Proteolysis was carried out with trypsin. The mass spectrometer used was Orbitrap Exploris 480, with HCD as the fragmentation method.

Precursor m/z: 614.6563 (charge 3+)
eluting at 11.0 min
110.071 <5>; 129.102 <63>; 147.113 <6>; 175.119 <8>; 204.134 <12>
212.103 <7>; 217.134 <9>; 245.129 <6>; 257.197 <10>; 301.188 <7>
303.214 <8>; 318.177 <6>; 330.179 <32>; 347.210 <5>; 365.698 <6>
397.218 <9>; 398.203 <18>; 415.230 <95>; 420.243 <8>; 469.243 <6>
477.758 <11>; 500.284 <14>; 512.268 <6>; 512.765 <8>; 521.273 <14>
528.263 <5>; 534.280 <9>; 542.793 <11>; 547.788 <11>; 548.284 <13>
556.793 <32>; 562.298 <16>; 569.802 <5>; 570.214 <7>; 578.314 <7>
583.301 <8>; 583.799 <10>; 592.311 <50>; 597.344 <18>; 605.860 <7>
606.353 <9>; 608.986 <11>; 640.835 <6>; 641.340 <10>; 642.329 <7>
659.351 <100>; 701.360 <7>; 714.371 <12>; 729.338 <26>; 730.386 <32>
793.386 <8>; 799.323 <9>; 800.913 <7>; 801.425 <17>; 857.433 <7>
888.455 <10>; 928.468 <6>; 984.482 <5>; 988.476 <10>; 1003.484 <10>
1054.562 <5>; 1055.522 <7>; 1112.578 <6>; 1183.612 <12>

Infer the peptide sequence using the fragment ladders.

The precursor at m/z 614.6563, charge 3+, has a neutral mass of 1840.947 Da.

y ions in order from the C-terminus, measured from water plus a proton (19.018):
y1 147.113: +128.095 = K
y2 204.134: +57.021 = G
y3 318.177: +114.043 = N
y4 415.230: +97.053 = P
y5 562.298: +147.068 = F
y6 659.351: +97.053 = P
y7 730.386: +71.035 = A
y8 801.425: +71.039 = A
y9 888.455: +87.030 = S
y10 1003.484: +115.029 = D
Last y ion to whole peptide (MH+): 838.47 = an unresolved gap

The b ladder begins at 1.007 (a proton) and is read from the N-terminus:
b2 257.197: +256.190 = maybe K + K
b? 1112.578: +855.381 = an unresolved gap
b? 1183.612: +71.034 = A

The complement of y 1003.484 lies 582.28 from b 257.197: an unresolved gap

That gives <256.190><582.28>DSAAPFPNGK; these steps do not settle the rest.

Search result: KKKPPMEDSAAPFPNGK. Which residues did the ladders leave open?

KK accounts for the 256.190 gap (calc. 256.190).
KPPME accounts for the 582.28 gap (calc. 582.284).
Its calculated mass is 1840.951 Da, and the precursor gives 1840.947.

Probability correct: 99%
Peak labels: y1+ at 147.113, y2+ at 204.134, y3+ at 318.177, y4+ at 415.230, y5+ at 562.298, y6+ at 659.351, y6++ at 330.179, y7+ at 730.386, y7++ at 365.698, y8+ at 801.425, y9+ at 888.455, y10+ at 1003.484, y14++ at 729.338, y15++ at 793.386, y16++ at 857.433, b2+ at 257.197, b2++ at 129.102, b7++ at 420.243, b8++ at 477.758, b9++ at 521.273, b10+ at 1112.578, b10++ at 556.793, b11+ at 1183.612, b11++ at 592.311, b12++ at 640.835, b13++ at 714.371, y4-H2O+ at 397.218, y4-NH3+ at 398.203, y6-NH3+ at 642.329, b6-NH3++ at 347.210, b8-NH3++ at 469.243, b9-H2O++ at 512.268, b9-NH3++ at 512.765, b10-H2O++ at 547.788, b10-NH3++ at 548.284, b11-H2O++ at 583.301, b11-NH3++ at 583.799, prec-NH3+++ at 608.986, internal PN at 212.103, internal PF-CO at 217.134, internal PF at 245.129